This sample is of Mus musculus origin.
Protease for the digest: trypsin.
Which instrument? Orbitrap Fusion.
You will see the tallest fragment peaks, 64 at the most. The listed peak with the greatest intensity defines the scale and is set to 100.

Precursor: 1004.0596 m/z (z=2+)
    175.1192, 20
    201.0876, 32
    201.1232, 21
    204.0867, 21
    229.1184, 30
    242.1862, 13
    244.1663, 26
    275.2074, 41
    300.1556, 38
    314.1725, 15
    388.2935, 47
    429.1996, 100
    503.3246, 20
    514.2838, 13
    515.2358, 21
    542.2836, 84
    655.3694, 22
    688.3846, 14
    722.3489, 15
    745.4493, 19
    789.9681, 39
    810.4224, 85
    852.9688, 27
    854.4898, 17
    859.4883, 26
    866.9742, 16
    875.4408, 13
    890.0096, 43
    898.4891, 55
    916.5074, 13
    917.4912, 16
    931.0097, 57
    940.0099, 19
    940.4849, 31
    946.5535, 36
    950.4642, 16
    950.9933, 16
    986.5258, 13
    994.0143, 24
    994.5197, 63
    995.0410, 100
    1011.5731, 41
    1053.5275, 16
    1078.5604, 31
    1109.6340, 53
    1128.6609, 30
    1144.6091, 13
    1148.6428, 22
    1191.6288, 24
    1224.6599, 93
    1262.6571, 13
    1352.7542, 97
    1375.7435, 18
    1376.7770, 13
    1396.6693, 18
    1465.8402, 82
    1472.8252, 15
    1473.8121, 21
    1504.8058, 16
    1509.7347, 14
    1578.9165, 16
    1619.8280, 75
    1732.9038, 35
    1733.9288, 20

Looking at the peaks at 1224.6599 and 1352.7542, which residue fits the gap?
The match is lysine (K): gap 128.0943, residue mass 128.0950.

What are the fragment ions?
275.21 = y2, 388.29 = y3, 503.32 = y4, 745.45 = y6, 859.49 = y7, 1109.63 = y9, 1224.66 = y10, 1352.75 = y11, 1465.84 = y12, 1578.92 = y13, 789.97 = y13²⁺, 854.49 = y14²⁺, 890.01 = y15²⁺, 946.55 = y16²⁺, 229.12 = b2, 300.16 = b3, 429.20 = b4, 542.28 = b5, 655.37 = b6, 898.49 = b8, 1011.57 = b9, 1148.64 = b10, 1375.74 = b12, 688.38 = b12²⁺, 1504.81 = b13, 1619.83 = b14, 810.42 = b14²⁺, 1732.90 = b15, 866.97 = b15²⁺, 931.01 = b16²⁺, 201.12 = a2, 514.28 = a5, 201.09 = int. AE, 242.19 = int. IK, 314.17 = int. IAE, 1733.93 = b15 isotope

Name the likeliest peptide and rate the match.
DIAEIIKDIHNLEDIKK
Estimated confidence: very high, 99%